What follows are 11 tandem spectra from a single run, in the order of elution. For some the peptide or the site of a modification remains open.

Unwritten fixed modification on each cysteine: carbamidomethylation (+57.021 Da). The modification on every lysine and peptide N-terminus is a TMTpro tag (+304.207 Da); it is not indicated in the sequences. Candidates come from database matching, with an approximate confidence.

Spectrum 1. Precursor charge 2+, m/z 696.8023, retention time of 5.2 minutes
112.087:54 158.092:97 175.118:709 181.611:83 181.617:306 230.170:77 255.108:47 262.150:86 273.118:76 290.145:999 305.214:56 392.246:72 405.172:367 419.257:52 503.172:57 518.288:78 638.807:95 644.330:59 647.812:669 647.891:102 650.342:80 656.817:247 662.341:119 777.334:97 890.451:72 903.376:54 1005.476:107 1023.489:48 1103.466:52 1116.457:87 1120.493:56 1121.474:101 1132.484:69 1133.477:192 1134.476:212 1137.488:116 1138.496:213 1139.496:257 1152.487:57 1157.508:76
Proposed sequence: SGS[+79.9663]GSIDDDR
Conf.: fairly high, 95%
Species: Homo sapiens
Observed mass: 1391.590 Da
Fragment matches: y1 = 175.118 | y2 = 290.145 | y3 = 405.172 | y7 = 777.334 | b1 = 392.246 | y1-NH3 = 158.092 | y2-NH3 = 273.118 | y4-NH3 = 503.172 | y9-H3PO4 = 903.376 | b3-H3PO4 = 518.288 | b5-H3PO4 = 662.341 | b7-H3PO4 = 890.451 | b8-H3PO4 = 1005.476 | precursor-H3PO4++ = 647.812 | immonium R-NH3 = 112.087 | intact tag = 305.214

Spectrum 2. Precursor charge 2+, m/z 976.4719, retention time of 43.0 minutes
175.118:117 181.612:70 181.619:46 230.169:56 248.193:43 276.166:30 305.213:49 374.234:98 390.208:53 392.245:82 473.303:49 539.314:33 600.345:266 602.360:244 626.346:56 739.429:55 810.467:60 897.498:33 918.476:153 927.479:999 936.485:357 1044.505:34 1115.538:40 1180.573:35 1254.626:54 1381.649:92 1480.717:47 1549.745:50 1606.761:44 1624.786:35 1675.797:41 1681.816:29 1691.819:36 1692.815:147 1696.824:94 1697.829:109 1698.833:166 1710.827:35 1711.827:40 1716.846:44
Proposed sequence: SFSLASSSNS[+79.9663]PISQR
Conf.: medium, 70%
Runners-up: SFSLASSS[+79.9663]NSPISQR (very low, 10%); SFSLASS[+79.9663]SNSPISQR (very low, 10%)
Species: Homo sapiens
Observed mass: 1950.929 Da
Fragment matches (top candidate): y1 = 175.118 | y3 = 390.208 | y5 = 600.345 | b1 = 392.245 | b2 = 539.314 | b3 = 626.346 | b4 = 739.429 | b5 = 810.467 | b6 = 897.498 | y10-H3PO4 = 1044.505 | y11-H3PO4 = 1115.538 | b10-H3PO4 = 1254.626 | precursor-H3PO4++ = 927.479 | intact tag = 305.213

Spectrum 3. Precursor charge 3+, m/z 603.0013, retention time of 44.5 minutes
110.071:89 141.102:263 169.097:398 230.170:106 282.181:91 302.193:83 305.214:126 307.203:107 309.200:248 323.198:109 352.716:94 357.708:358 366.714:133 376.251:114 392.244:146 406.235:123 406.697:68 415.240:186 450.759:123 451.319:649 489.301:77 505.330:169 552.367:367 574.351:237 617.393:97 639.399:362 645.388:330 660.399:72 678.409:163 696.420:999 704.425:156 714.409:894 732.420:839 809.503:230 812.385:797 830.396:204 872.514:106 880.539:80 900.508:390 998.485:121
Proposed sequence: SLS[+79.9663]ASPALGSTK
Conf.: high, 98%
Species: Homo sapiens
Observed mass: 1805.982 Da
Fragment matches: y1 = 451.319 | y2 = 552.367 | y3 = 639.399 | y4 = 696.420 | y5 = 809.503 | y6 = 880.539 | y7++ = 489.301 | b1 = 392.244 | b2 = 505.330 | b5 = 830.396 | b7 = 998.485 | y4-H2O = 678.409 | b3-H3PO4 = 574.351 | b4-H3PO4 = 645.388 | b5-H3PO4 = 732.420 | b5-H2O = 812.385 | b7-H3PO4 = 900.508 | int PA-CO = 141.102 | int PA = 169.097 | int PAL = 282.181 | intact tag = 305.214

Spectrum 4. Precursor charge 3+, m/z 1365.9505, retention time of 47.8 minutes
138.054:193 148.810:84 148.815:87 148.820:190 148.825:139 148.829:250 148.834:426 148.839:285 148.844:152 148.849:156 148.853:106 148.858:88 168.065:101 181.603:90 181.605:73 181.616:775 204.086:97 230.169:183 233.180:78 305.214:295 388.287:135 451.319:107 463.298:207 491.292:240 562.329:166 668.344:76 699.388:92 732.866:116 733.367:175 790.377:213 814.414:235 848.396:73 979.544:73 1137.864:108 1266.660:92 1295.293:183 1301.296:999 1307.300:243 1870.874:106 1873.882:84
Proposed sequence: WAHDKFS[+79.9663]GEEGEIEDDES[+79.9663]GTENREEK
Conf.: fairly high, 90%
Species: Homo sapiens
Observed mass: 4094.830 Da
Fragment matches: y1 = 451.319 | y5 = 979.544 | y8 = 1266.660 | b1 = 491.292 | b2 = 562.329 | b3 = 699.388 | b4 = 814.414 | y9-H3PO4++ = 668.344 | y10-H3PO4++ = 732.866 | y11-H3PO4++ = 790.377 | a1 = 463.298 | intact tag = 305.214 | y10-H3PO4++ M+1 = 733.367

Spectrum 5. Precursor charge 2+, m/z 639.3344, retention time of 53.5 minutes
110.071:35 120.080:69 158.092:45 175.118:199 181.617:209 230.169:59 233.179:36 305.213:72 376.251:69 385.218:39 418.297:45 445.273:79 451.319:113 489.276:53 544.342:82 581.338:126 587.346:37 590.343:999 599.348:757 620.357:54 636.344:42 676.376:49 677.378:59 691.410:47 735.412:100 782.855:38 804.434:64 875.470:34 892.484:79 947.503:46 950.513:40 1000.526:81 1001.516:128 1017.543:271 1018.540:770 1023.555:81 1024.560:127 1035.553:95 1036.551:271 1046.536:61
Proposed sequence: AS[+79.9663]VFSNLR
Conf.: high, 99%
Species: Homo sapiens
Observed mass: 1276.654 Da
Fragment matches: y1 = 175.118 | y4 = 489.276 | y5 = 636.344 | y6 = 735.412 | b1 = 376.251 | y1-NH3 = 158.092 | y3-NH3 = 385.218 | y7-H3PO4 = 804.434 | b2-H3PO4 = 445.273 | b3-H3PO4 = 544.342 | b4-H3PO4 = 691.410 | b6-H3PO4 = 892.484 | precursor-H3PO4++ = 590.343 | immonium F = 120.080 | intact tag = 305.213

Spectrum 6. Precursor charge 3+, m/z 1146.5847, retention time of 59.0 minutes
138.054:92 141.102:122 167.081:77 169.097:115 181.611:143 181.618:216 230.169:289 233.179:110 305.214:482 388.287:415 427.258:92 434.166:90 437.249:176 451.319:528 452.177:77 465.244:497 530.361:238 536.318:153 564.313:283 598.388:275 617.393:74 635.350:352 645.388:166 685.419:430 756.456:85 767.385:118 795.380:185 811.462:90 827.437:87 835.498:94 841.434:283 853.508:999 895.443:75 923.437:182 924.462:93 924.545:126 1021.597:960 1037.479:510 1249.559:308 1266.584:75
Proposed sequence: CVACQNPDKPS[+79.9663]PSTSVPAPASFK
Conf.: medium, 70%
Runners-up: CVACQNPDKPSPS[+79.9663]TSVPAPASFK (very low, 10%); CVACQNPDKPSPSTS[+79.9663]VPAPASFK (very low, 10%); CVACQNPDKPSPST[+79.9663]SVPAPASFK (very low, 5%)
Species: Homo sapiens
Observed mass: 3436.732 Da
Fragment matches (top candidate): y1 = 451.319 | y2 = 598.388 | y3 = 685.419 | y4 = 756.456 | y5 = 853.508 | y5++ = 427.258 | y6 = 924.545 | y7 = 1021.597 | b1 = 465.244 | b2 = 564.313 | b3 = 635.350 | b4 = 795.380 | b5 = 923.437 | b6 = 1037.479 | b8 = 1249.559 | b9++ = 841.434 | y5-H2O = 835.498 | a1 = 437.249 | a2 = 536.318 | a4 = 767.385 | a5 = 895.443 | int PA-CO = 141.102 | int PA = 169.097 | int KP = 530.361 | int PDK = 645.388 | intact tag = 305.214

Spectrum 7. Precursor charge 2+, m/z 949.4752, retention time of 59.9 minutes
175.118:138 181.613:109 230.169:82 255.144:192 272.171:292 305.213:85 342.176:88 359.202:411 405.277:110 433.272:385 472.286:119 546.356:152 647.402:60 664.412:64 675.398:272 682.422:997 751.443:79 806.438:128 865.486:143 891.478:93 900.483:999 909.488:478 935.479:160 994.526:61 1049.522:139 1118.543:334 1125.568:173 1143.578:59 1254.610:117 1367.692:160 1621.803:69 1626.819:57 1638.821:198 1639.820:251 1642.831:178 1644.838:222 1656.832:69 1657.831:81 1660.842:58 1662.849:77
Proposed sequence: QLEMENS[+79.9663]PLLSPR
Conf.: high, 99%
Species: Homo sapiens
Observed mass: 1896.936 Da
Fragment matches: y1 = 175.118 | y2 = 272.171 | y3 = 359.202 | y4 = 472.286 | y6 = 682.422 | b1 = 433.272 | b2 = 546.356 | b3 = 675.398 | b4 = 806.438 | b5 = 935.479 | b6 = 1049.522 | y2-NH3 = 255.144 | y3-NH3 = 342.176 | y6-H2O = 664.412 | y7-H3PO4 = 751.443 | y8-H3PO4 = 865.486 | y9-H3PO4 = 994.526 | y10-H3PO4 = 1125.568 | y11-H3PO4 = 1254.610 | y12-H3PO4 = 1367.692 | b7-H3PO4 = 1118.543 | a1 = 405.277 | a3 = 647.402 | precursor-H3PO4++ = 900.483 | intact tag = 305.213

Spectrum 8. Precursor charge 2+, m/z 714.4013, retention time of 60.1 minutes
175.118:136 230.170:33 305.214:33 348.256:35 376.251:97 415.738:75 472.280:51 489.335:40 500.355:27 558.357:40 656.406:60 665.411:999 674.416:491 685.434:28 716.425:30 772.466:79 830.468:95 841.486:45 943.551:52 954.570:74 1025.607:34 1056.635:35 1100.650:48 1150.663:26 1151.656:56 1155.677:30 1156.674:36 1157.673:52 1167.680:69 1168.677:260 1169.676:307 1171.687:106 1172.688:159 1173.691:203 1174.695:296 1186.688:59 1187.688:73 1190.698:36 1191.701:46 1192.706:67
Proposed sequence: AIS[+79.9663]SANLLVR
Conf.: high, 98%
Species: Homo sapiens
Observed mass: 1426.788 Da
Fragment matches: y1 = 175.118 | y4 = 500.355 | y6 = 685.434 | y7 = 772.466 | b1 = 376.251 | b2 = 489.335 | y8-H3PO4 = 841.486 | y9-H3PO4 = 954.570 | b3-H3PO4 = 558.357 | b5-H3PO4 = 716.425 | b6-H3PO4 = 830.468 | b7-H3PO4 = 943.551 | b8-H3PO4 = 1056.635 | a1 = 348.256 | precursor-H3PO4++ = 665.411 | intact tag = 305.214

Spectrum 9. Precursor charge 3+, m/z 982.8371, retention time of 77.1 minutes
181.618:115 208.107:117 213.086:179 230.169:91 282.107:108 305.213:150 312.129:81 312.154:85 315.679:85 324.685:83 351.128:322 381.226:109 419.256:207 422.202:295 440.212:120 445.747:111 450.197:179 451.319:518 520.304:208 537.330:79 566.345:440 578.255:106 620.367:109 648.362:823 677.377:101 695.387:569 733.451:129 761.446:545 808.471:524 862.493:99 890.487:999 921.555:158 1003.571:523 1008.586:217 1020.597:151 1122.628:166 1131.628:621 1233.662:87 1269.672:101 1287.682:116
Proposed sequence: NTQIELQSS[+79.9663]PDVQNSLLEDK
Conf.: fairly high, 85%
Runners-up: NTQIELQS[+79.9663]SPDVQNSLLEDK (very low, 10%)
Species: Homo sapiens
Observed mass: 2945.489 Da
Fragment matches (top candidate): y1 = 451.319 | y2 = 566.345 | y3 = 695.387 | y4 = 808.471 | y5 = 921.555 | y6 = 1008.586 | y7 = 1122.628 | b1 = 419.256 | b2 = 520.304 | b3 = 648.362 | b4 = 761.446 | b5 = 890.487 | b6 = 1003.571 | b7 = 1131.628 | y3-H2O = 677.377 | y8-NH3 = 1233.662 | b9-H3PO4 = 1287.682 | a3 = 620.367 | a4 = 733.451 | a5 = 862.493 | int PD = 213.086 | int PDV = 312.154 | int PDVQ = 440.212 | intact tag = 305.213

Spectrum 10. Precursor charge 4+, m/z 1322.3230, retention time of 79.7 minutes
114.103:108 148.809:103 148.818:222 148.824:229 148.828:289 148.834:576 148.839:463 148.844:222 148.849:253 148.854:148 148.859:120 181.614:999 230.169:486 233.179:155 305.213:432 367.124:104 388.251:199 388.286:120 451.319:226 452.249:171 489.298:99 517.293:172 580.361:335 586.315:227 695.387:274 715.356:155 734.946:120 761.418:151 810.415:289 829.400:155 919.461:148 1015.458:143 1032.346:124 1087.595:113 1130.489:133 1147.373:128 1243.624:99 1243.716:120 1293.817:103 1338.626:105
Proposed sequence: M[+15.9949]ES[+79.9663]EGGADDS[+79.9663]AEEGDLLDDDDNEDRGDDQLELIKDDEK
Conf.: low, 60%
Runners-up: other (low, 40%)
Observed mass: 5285.263 Da
Fragment matches: y1 = 451.319 | y2 = 580.361 | y3 = 695.387 | y4 = 810.415 | y7++ = 734.946 | y14+++ = 761.418 | b1 = 452.249 | b2-CH4SO = 517.293 | intact tag = 305.213

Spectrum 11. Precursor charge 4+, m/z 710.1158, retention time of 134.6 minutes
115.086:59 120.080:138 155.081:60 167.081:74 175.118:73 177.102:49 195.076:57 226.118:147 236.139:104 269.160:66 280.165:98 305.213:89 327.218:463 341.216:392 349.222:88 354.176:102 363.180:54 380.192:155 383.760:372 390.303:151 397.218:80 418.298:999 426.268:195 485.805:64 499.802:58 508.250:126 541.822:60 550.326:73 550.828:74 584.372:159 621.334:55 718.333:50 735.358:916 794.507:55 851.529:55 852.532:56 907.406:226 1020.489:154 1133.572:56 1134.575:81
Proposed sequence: IPS[+79.9663]PIGFTPGPQQLLGDPFQGMR
Conf.: fairly high, 90%
Species: Homo sapiens
Observed mass: 2836.434 Da
Fragment matches: y1 = 175.118 | y3 = 363.180 | y6 = 735.358 | y8 = 907.406 | y9 = 1020.489 | y10 = 1133.572 | b1 = 418.298 | y6-NH3 = 718.333 | b3-H3PO4 = 584.372 | b5-H3PO4 = 794.507 | b6-H3PO4 = 851.529 | a1 = 390.303 | int PG = 155.081 | int PQ = 226.118 | int PQQ = 354.176 | int PGPQ = 380.192 | int PGPQQ = 508.250 | int PGPQQL = 621.334 | immonium F = 120.080 | intact tag = 305.213 | b6-H3PO4 M+1 = 852.532

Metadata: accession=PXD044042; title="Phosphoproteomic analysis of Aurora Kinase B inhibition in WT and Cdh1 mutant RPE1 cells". The sample analysed here came from Homo sapiens. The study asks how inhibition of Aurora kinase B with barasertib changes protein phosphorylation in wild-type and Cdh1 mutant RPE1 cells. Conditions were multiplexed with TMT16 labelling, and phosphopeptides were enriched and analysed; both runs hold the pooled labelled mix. The sample: strain: RPE1; material: cells; tmt mix: wild type and Cdh1 mutant, barasertib and untreated. The protease here was trypsin. Data were collected with HCD fragmentation on Orbitrap Eclipse.